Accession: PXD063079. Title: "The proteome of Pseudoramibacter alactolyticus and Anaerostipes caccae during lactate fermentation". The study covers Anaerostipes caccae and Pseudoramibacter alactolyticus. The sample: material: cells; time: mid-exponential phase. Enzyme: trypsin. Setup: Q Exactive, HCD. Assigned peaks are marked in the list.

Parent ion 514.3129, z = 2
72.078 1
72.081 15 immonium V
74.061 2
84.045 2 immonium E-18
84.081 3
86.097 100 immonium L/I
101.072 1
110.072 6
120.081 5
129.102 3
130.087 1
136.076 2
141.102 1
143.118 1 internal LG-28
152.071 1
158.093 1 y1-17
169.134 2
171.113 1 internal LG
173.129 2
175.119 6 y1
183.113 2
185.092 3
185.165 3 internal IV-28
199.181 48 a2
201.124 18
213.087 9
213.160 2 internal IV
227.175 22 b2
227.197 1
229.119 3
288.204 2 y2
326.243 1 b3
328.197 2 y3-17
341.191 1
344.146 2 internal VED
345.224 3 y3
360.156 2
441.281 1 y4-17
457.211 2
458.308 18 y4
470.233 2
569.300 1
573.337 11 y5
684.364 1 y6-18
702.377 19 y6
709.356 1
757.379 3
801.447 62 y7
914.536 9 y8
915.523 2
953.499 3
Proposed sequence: IIVEDLGIR
Conf.: very strong
Modified residues: none; Formula: C46H82N12O14; Error: +3.8 ppm; Explained intensity: 80%; Backbone bonds with an ion: 8 of 8; Taxon: Anaerostipes caccae; Neutral mass: 1026.611 Da; Stretches of unproven order: none
Likely interfering peptide: DLPDFPVSTVEGHK, 3+, precursor 514.26. Ions: b2 = 229.119, y3 = 341.191, y4 = 470.233, y5 = 569.300, y7 = 757.379, y9 = 953.499